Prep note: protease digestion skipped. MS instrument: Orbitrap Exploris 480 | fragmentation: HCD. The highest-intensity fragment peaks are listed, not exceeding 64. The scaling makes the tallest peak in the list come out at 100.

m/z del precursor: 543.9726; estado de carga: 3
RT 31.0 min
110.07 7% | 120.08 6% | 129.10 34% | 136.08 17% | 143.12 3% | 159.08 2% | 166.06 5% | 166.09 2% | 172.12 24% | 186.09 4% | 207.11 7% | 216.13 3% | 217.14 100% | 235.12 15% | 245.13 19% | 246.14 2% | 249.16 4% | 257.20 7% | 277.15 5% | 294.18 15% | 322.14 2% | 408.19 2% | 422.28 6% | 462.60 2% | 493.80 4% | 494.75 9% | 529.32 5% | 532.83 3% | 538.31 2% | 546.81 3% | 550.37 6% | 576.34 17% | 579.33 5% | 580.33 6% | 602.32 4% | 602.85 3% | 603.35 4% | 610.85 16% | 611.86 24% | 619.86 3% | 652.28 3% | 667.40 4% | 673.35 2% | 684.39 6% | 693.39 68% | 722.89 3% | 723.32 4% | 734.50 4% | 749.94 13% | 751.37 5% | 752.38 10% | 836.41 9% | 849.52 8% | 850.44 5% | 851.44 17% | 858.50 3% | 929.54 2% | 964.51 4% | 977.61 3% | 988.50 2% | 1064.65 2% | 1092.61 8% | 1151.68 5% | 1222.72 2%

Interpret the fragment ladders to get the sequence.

The 3+ precursor ion, m/z 543.9726, has neutral mass 1628.896 Da.

y-ion ladder, read starting at the C-terminus, from H2O plus a proton (19.018):
y1 166.09: +147.07 = F
y2 294.18: +128.09 = K
y3 422.28: +128.10 = K
y4 550.37: +128.09 = K
y6 734.50: +184.13 = a gap that may be A + L/I (this step gives no order)
y7 849.52: +115.02 = D
y8 977.61: +128.09 = K
y9 1064.65: +87.04 = S
y10 1151.68: +87.03 = S
y11 1222.72: +71.04 = A
Going from the last y ion to the whole peptide (MH+): 407.18 = an unresolved gap

The b-ion series, read from the N-terminus, with a start of 1.007 (one proton):
b2 245.13: +244.12 = a gap that may be F + P, or L/I + M (this step gives no order)
b3 408.19: +163.06 = Y

Reading, N- to C-terminus: [244.12 Da]YASSKD[184.13 Da]KKKF (unresolved stretches are given as masses).

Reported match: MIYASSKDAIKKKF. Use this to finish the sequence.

MI accounts for the 244.12 gap (calc. 244.125).
AI accounts for the 184.13 gap (calc. 184.121).
Peptide mass: 1628.896 Da (calculated).

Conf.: very high
Fragment ions: imm F at 120.08 | imm Y at 136.08 | int. AS at 159.08 | y1 at 166.09 | int. SK at 216.13 | a2 at 217.14 | b2 at 245.13 | int. KK at 257.20 | y2-NH3 at 277.15 | y2 at 294.18 | int. YAS at 322.14 | b3 at 408.19 | y3 at 422.28 | y12 3+ at 462.60 | y9 2+ at 532.83 | y4 at 550.37 | y10 2+ at 576.34 | y11-H2O 2+ at 602.85 | y11-NH3 2+ at 603.35 | y11 2+ at 611.86 | y12-H2O 2+ at 684.39 | y12 2+ at 693.39 | y6 at 734.50 | y13 2+ at 749.94 | y7 at 849.52 | y8 at 977.61 | y9 at 1064.65 | y10 at 1151.68 | y11 at 1222.72